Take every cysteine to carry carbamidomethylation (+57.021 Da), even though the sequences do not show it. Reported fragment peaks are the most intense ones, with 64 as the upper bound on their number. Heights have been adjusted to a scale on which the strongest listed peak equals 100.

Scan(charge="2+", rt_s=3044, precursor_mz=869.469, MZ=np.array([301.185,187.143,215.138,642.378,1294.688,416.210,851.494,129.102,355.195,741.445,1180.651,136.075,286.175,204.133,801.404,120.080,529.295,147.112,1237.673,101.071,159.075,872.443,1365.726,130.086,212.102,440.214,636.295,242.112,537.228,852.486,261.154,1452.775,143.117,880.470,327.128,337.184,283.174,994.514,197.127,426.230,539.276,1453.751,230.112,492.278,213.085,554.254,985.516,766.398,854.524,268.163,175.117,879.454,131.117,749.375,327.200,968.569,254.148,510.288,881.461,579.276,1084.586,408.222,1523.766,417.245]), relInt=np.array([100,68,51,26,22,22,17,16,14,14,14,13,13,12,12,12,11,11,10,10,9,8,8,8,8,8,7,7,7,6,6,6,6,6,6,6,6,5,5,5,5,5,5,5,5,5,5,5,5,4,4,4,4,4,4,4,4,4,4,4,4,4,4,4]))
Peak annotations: {"y(1) +K": 147.112, "y(2) +G": 204.133, "y(3) +P": 301.185, "y(4) +D": 416.210, "y(5) +L": 529.295, "y(6) +L": 642.378, "y(7) +V": 741.445, "y(8) +L": 854.524, "y(9) +N": 968.569, "y(11) +PD": 1180.651, "y(12) +G": 1237.673, "y(13) +G": 1294.688, "y(14) +A": 1365.726, "b(2) +TL": 215.138, "b(3) +A": 286.175, "y(1)-H2O": 129.102, "y(1)-NH3": 130.086, "y(3)-H2O": 283.174, "b(2)-H2O": 197.127, "b(3)-H2O": 268.163, "b(4)-H2O": 355.195, "b(5)-H2O": 426.230, "a(2)": 187.143, "internal AS": 159.075, "internal GGP": 212.102, "internal PD": 213.085, "internal ASA": 230.112, "internal PDN": 327.128, "internal NLV": 327.200, "internal PDNL": 440.214, "internal PDNLV": 539.276}
Hits:
#1 TLASAGGPDNLVLLDPGK (high)
Molecular formula: C76H128N20O26
Bond coverage: 15 of 17
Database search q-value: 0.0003
Order not fixed by the main ion series: T1-L2, P8-D9

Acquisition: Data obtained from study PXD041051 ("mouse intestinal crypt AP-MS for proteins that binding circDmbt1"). Source species: Mus musculus. This study looks for mouse intestinal crypt proteins that bind the circular RNA circDmbt1. Crypt protein extracts were pulled down with a biotin-labelled circDmbt1 probe or a control probe and analysed by mass spectrometry. Conditions of this sample: material: intestinal crypt protein extract; treatment: control RNA probe pull-down; extract: biotin RNA probe pull-down eluate. The digesting enzyme was trypsin. The peptide ions were fragmented by HCD; the mass spectrometer was Q Exactive.